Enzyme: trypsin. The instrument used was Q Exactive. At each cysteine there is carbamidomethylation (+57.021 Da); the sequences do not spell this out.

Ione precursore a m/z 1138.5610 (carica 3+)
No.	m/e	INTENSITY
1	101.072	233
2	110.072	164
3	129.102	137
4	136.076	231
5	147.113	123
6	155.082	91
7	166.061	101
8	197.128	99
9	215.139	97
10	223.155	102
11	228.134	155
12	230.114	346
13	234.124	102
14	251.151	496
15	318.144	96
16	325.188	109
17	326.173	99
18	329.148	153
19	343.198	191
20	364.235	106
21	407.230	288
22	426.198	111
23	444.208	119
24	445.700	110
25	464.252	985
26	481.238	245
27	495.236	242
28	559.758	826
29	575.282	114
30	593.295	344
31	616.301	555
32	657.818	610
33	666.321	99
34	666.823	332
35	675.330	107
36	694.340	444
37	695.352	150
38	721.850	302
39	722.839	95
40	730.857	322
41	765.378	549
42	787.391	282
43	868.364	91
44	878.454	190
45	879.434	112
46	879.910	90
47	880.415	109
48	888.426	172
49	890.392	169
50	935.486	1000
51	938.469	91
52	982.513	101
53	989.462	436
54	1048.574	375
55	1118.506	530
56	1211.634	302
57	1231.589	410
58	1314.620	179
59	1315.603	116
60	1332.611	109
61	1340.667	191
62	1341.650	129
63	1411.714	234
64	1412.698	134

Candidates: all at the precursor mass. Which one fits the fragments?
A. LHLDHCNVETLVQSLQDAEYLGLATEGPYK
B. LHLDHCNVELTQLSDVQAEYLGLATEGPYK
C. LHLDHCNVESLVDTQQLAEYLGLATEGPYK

Option B, LHLDHCNVELTQLSDVQAEYLGLATEGPYK.

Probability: 99%
Labelled peaks:
* 101.072 = imm. Q
* 110.072 = imm. H
* 129.102 = y1-18
* 136.076 = imm. Y
* 147.113 = y1
* 155.082 = internal GP
* 197.128 = internal LT-18
* 215.139 = internal LT
* 223.155 = a2
* 228.134 = internal VQ
* 230.114 = internal TQ
* 251.151 = b2
* 318.144 = internal GPY
* 325.188 = internal LTQ-18
* 329.148 = internal QAE
* 343.198 = internal LTQ
* 364.235 = b3
* 407.230 = y3
* 444.208 = internal QLSD
* 445.700 = b7^2
* 464.252 = y4
* 495.236 = b8^2
* 559.758 = b9^2
* 575.282 = y5-18
* 593.295 = y5
* 616.301 = b10^2
* 657.818 = b11-18^2
* 666.823 = b11^2
* 694.340 = y6
* 721.850 = b12-18^2
* 730.857 = b12^2
* 765.378 = y7
* 787.391 = b13^2
* 878.454 = y8
* 879.910 = b15-17^2
* 880.415 = b15-17^2 13C
* 888.426 = b15^2
* 890.392 = b7
* 935.486 = y9
* 989.462 = b8
* 1048.574 = y10
* 1118.506 = b9
* 1211.634 = y11
* 1231.589 = b10
* 1314.620 = b11-18
* 1315.603 = b11-17
* 1340.667 = y12
* 1411.714 = y13